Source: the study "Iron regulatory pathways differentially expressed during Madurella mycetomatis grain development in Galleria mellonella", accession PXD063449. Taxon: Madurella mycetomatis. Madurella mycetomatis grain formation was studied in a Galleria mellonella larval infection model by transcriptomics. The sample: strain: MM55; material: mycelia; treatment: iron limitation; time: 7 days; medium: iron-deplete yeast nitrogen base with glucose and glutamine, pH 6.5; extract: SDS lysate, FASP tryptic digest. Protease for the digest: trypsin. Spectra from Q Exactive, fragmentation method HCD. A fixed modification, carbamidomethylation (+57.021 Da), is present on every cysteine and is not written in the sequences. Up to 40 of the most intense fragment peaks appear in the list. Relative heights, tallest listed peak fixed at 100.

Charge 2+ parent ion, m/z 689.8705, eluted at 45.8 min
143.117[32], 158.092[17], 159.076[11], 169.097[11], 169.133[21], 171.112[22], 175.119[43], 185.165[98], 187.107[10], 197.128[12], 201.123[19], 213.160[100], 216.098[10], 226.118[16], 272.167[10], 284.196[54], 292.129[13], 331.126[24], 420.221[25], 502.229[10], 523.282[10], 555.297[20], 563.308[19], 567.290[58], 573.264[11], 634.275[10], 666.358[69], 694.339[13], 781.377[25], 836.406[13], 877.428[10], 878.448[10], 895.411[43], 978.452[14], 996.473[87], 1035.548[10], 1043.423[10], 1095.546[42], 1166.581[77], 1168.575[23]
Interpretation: LVAVTNDVFSASR
P(correct): 0.99
Molecular formula: C60H99N17O20
Error: +0.9 ppm
Share of listed intensity explained: 73%
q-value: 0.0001
Source protein: Nudix hydrolase 1 (MMYC01_203385, A0A175WAV1)
Location: 70-82
Observed mass: 1377.726 Da
Order not fixed by the main ion series: L1-V2, T5-N6, S10-S12
Assigned peaks: b2 (213.160); a2 (185.165); y9 (996.473); y11 (1166.581); y6 (666.358); y5 (567.290); b3 (284.196); y1 (175.119); y10 (1095.546); VA-CO internal (143.117); y4 (420.221); y7 (781.377); TND internal (331.126); VA internal (171.112); VT internal (201.123); y1-NH3 (158.092); y9-H2O (978.452); SA internal (159.076); TN internal (216.098)